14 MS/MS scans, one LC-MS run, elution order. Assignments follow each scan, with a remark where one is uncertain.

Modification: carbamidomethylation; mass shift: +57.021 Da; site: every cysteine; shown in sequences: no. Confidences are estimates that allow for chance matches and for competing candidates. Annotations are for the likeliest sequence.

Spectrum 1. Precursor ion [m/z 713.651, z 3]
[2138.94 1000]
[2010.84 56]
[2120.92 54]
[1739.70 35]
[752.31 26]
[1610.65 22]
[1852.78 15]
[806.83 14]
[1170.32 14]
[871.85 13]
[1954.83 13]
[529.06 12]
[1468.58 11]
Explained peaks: {"y12": 1468.58, "y14 +AA": 1610.65, "y15 +E": 1739.70, "y16 +I": 1852.78, "y18 +GT": 2010.84, "p": 2138.94}
Assignment: KGTIEAAVSECDRDSGQCR (prob. 90%)
Formula: C82H139N29O34S2; Explained intensity: 89%; Organism: Mus musculus

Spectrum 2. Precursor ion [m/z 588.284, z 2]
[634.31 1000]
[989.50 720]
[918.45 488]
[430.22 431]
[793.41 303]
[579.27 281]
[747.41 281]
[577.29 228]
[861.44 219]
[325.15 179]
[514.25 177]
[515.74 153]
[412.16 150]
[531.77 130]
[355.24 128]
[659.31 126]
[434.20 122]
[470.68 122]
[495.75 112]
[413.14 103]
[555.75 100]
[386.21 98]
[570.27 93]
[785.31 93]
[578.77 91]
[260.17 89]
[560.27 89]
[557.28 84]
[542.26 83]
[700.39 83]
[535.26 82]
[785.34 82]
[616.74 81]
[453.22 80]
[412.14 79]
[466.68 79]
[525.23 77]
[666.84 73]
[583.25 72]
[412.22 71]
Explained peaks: {"y5": 634.31, "b5": 542.26, "b5-NH3": 525.23, "p-H2O^2+": 579.27}
Assignment: LNAENEKDSR (prob. 35%); else GEGGQLSRDEK (prob. 10%)
The evidence is split between these peptides.

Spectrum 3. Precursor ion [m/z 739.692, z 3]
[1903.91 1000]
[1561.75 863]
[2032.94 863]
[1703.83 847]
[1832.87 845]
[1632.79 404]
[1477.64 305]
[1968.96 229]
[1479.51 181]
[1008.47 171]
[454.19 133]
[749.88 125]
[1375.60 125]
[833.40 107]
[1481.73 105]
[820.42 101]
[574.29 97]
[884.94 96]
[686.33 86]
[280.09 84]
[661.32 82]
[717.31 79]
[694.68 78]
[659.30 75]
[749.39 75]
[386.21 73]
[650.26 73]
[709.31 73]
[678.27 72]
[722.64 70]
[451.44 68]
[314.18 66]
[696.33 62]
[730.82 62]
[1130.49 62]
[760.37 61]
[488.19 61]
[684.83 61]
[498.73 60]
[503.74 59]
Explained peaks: {"y11^2+": 696.33, "y13 +GL": 1561.75, "y14 +A": 1632.79, "y15 +A": 1703.83, "y16 +E": 1832.87, "y17 +A": 1903.91, "y18 +E": 2032.94, "y18-CH4SO": 1968.96, "y18-NH3^2+": 1008.47, "b13-H2O^2+": 684.83}
Assignment: ALEAEAAGLREQM[Oxidation]EEEVVAR (prob. 90%)
Formula: C91H153N27O35S; Explained intensity: 66%; Organism: Mus musculus

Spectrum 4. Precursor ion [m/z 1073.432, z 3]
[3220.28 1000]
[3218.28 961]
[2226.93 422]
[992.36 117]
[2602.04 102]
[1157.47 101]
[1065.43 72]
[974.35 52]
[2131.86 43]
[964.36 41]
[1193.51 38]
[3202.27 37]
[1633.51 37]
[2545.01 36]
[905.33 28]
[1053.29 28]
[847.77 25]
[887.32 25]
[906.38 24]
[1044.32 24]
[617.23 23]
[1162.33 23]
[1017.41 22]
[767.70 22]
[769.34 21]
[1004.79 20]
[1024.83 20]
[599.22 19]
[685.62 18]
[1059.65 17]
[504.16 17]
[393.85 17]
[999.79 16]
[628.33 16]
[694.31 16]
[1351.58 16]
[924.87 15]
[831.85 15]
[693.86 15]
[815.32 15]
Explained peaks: {"y5": 628.33, "y18^2+": 1065.43, "y19 +P": 2226.93, "y20^2+ +S": 1157.47, "y22 +CA": 2545.01, "y23 +G": 2602.04, "b5": 504.16, "b6 +L": 617.23, "b9 +GCA": 905.33, "b10 +S": 992.36, "b6-H2O": 599.22, "b9-H2O": 887.32, "b10-H2O": 974.35, "p": 3218.28}
Assignment: DGSDELGCASPPPCEPNEFACENGHCALK (prob. 90%)
Formula: C130H196N38O50S4; Explained intensity: 56%; Organism: Mus musculus

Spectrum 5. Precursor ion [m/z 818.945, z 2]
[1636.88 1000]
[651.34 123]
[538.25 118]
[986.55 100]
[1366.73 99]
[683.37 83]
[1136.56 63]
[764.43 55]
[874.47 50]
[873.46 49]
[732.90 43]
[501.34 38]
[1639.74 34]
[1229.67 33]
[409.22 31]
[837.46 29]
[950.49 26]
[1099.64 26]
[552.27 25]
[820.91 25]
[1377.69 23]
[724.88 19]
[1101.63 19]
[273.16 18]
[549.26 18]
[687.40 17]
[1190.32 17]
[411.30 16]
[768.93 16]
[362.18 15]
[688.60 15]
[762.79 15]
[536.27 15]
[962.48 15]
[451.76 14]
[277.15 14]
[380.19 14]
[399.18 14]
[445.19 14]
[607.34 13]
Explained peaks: {"y4": 501.34, "y6 +AD": 687.40, "y8 +AD": 873.46, "y9 +L": 986.55, "y10 +L": 1099.64, "y12^2+ +HE": 683.37, "y13^2+ +V": 732.90, "b4": 409.22, "b5 +E": 538.25, "b6 +L": 651.34, "b7 +L": 764.43, "b9 +AD": 950.49, "b11 +AD": 1136.56, "b13 +IQ": 1377.69, "p": 1636.88, "HEL internal": 380.19}
Assignment: TAVHELLADADIQLK (prob. 99%)
Formula: C72H121N19O24; Explained intensity: 76%; Organism: Mus musculus

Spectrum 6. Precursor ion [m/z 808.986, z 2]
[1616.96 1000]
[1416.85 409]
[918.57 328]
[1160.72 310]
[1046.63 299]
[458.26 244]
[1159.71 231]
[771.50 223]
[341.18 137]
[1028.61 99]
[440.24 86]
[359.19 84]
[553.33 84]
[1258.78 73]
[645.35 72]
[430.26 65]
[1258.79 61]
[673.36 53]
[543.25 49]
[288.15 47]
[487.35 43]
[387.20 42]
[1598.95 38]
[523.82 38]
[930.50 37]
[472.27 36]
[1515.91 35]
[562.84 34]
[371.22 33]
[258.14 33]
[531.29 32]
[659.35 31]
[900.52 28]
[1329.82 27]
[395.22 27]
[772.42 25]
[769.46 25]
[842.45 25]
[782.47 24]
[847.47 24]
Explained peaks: {"y4": 487.35, "y7 +GNI": 771.50, "y8 +F": 918.57, "y9 +Q": 1046.63, "y9^2+": 523.82, "y10 +L": 1159.71, "y11 +V": 1258.79, "y12 +A": 1329.82, "y13 +S": 1416.85, "y14 +V": 1515.91, "b3 +TVS": 288.15, "b4 +A": 359.19, "b5 +V": 458.26, "b4-H2O": 341.18, "b5-H2O": 440.24, "b6-H2O": 553.33, "a5": 430.26, "p": 1616.96, "VSA internal": 258.14, "SAVL internal": 371.22, "y10 13C": 1160.72}
Assignment: TVSAVLQFGNIVLKK (prob. 99%)
Formula: C75H129N19O20; Explained intensity: 83%; Organism: Mus musculus

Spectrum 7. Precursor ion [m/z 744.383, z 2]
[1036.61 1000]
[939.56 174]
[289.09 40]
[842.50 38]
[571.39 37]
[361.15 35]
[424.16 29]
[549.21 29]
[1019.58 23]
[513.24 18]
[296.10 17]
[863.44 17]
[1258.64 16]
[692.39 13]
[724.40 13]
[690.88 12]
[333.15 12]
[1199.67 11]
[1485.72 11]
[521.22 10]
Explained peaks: {"y5": 571.39, "y8 +VGD": 842.50, "y9 +P": 939.56, "y10 +P": 1036.61, "y11 +Y": 1199.67, "b3 +GAC": 289.09, "b5 +YP": 549.21, "y10-NH3": 1019.58}
Assignment: GACYPPVGDLLIGR (prob. 90%)
Formula: C66H106N18O19S; Explained intensity: 87%; Organism: Mus musculus

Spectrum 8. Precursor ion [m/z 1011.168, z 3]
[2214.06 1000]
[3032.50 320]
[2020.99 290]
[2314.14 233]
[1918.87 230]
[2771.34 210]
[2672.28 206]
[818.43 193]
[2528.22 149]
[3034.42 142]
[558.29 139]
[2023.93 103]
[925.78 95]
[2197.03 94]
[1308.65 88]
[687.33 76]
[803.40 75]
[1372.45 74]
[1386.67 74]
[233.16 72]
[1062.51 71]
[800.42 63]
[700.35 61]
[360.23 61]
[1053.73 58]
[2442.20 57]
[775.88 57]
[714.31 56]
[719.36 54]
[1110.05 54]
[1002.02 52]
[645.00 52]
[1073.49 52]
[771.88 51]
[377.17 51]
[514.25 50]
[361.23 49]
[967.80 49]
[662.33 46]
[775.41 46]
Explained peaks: {"y9": 1062.51, "y16": 1918.87, "y19 +PVV": 2214.06, "y22 +SQV": 2528.22, "y24 +GS": 2672.28, "y25 +V": 2771.34, "b3 +IFV": 360.23, "b7": 719.36, "b8 +V": 818.43, "y19-NH3": 2197.03, "b8-H2O": 800.42}
Assignment: IFVGSSQVPVVFENTDLHSYVVMNHGR (prob. 90%)
Formula: C136H207N37O40S; Explained intensity: 47%; Organism: Mus musculus

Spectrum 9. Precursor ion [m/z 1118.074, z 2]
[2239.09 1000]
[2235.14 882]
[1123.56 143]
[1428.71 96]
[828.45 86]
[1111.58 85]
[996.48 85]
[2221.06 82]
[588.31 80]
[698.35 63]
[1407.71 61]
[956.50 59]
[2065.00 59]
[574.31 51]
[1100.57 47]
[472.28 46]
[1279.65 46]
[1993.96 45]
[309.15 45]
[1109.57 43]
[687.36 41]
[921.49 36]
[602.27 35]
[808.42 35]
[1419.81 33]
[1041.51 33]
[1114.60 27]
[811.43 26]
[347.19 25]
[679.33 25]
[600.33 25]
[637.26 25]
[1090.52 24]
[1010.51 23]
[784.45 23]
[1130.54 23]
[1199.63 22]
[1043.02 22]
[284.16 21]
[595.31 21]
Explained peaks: {"y3 +EAK": 347.19, "y5 +QV": 574.31, "y7 +SF": 808.42, "y10 +SDL": 1123.56, "y12 +GV": 1279.65, "y13 +Q": 1407.71, "b8": 828.45, "b9 +Q": 956.50, "b12 +GVS": 1199.63, "y19-NH3^2+": 996.48, "b8-NH3": 811.43, "p-NH3^2+": 1109.57, "p": 2235.14}
Assignment: LLDSASQLQGVSDLSFQVEAK (prob. 90%)
Formula: C97H159N25O35; Explained intensity: 43%; Organism: Mus musculus

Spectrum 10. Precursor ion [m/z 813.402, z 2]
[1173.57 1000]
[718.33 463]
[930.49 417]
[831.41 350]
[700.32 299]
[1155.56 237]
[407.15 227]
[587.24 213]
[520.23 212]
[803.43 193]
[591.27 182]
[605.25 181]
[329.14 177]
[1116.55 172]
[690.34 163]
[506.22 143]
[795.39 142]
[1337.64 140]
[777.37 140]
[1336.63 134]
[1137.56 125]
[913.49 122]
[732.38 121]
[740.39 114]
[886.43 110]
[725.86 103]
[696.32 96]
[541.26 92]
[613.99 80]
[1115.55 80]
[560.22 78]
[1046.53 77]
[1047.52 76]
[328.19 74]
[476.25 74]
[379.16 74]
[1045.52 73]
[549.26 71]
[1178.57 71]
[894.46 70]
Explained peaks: {"y7": 696.32, "y8 +V": 795.39, "b8": 605.25, "b9 +I": 718.33, "b10 +L": 831.41, "b11 +V": 930.49, "b12 +D": 1045.52, "b13 +A": 1116.55, "b14 +G": 1173.57, "b15 +Y": 1336.63, "y8-H2O": 777.37, "b4-H2O": 329.14, "b8-H2O": 587.24, "b9-H2O": 700.32, "b14-H2O": 1155.56, "a9": 690.34, "a10": 803.43, "LVD internal": 328.19, "DAGY internal": 407.15, "b12 13C": 1046.53, "b15 13C": 1337.64}
Assignment: SASTSGGGILVDAGYLAS (prob. 90%)
Formula: C69H112N18O27; Explained intensity: 71%; Organism: Mus musculus

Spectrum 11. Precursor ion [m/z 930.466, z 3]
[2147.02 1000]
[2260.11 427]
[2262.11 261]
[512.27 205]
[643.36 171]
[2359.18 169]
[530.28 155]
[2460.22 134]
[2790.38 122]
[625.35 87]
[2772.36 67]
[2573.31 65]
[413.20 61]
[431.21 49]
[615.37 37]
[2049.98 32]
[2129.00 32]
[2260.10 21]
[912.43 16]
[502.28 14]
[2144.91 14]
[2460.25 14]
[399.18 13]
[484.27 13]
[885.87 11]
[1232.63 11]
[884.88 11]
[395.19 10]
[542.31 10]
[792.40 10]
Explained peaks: {"y19": 2049.98, "y20 +P": 2147.02, "y21 +I": 2260.11, "y22 +V": 2359.18, "y23 +T": 2460.25, "y24 +L": 2573.31, "b4": 431.21, "b5 +V": 530.28, "b6 +I": 643.36, "y20-H2O": 2129.00, "b4-H2O": 413.20, "b5-H2O": 512.27, "b6-H2O": 625.35, "a5": 502.28, "a6": 615.37}
Assignment: SELTVIPTQGGTHPTFSCSFSLGLPR (prob. 60%)

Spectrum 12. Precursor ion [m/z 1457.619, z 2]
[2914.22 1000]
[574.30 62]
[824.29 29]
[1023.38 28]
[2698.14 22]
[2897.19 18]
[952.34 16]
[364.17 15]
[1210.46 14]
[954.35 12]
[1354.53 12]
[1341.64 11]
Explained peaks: {"y3 +CGK": 364.17, "y5 +PI": 574.30, "y24": 2698.14, "b7": 824.29, "b9 +GA": 952.34, "b10 +A": 1023.38, "p": 2914.22}
Assignment: SECCSSLGAAWGSPCTICQLDPICGK (prob. 60%)

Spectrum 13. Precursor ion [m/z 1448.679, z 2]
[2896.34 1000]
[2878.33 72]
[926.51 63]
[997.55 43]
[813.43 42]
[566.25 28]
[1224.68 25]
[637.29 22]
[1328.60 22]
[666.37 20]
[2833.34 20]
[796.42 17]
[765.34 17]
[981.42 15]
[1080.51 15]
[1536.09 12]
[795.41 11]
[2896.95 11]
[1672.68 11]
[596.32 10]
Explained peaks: {"y4": 566.25, "y5 +A": 637.29, "y6 +Q": 765.34, "y8 +TD": 981.42, "y9 +V": 1080.51, "y15": 1672.68, "b7": 813.43, "b8 +I": 926.51, "b9 +A": 997.55, "b11 +NL": 1224.68, "b7-H2O": 795.41, "b7-NH3": 796.42, "p": 2896.34}
Assignment: LQELESLIANLGTGDDM[Oxidation]VTDQAFEDR (prob. 90%)
Formula: C121H194N32O48S; Explained intensity: 89%; Organism: Mus musculus

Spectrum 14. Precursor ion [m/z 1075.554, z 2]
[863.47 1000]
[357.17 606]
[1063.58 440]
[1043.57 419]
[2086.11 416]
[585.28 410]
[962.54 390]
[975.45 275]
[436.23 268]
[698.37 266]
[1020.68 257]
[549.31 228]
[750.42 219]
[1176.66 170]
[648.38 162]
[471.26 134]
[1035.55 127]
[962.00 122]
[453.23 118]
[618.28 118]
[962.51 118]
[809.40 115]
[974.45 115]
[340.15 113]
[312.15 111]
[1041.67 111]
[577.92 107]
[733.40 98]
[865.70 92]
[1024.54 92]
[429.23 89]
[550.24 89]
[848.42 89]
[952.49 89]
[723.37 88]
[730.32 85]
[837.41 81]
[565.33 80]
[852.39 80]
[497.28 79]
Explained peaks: {"y3 +NFR": 436.23, "y4 +I": 549.31, "y5 +V": 648.38, "y7 +NT": 863.47, "y8 +V": 962.54, "y9 +T": 1063.58, "y10 +I": 1176.66, "b3 +DIQ": 357.17, "b5 +LD": 585.28, "b6 +L": 698.37, "b8 +EM[Oxidation]": 974.45, "y16-H2O^2+": 952.49, "b3-NH3": 340.15, "b4-NH3": 453.23, "b7-H2O": 809.40}
Assignment: DIQLDLEM[Oxidation]ITVNTVINFR (prob. 99%)
Formula: C94H156N24O31S; Explained intensity: 56%; Organism: Mus musculus

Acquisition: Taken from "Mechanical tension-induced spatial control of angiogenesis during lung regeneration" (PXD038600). In terms of species, the sample is from Mus musculus. The study asks how altered mechanical forces after unilateral pneumonectomy spatially control blood vessel formation during mouse lung regrowth. Extracellular matrix was isolated from proximal and peripheral lung regions of sham-operated and pneumonectomy-treated mice (three each) and profiled by proteomics. Sample details: strain: C57BL/6; material: lung; extract: extracellular matrix. Proteins were proteolysed with trypsin. Mass spectrometer: Q Exactive HF.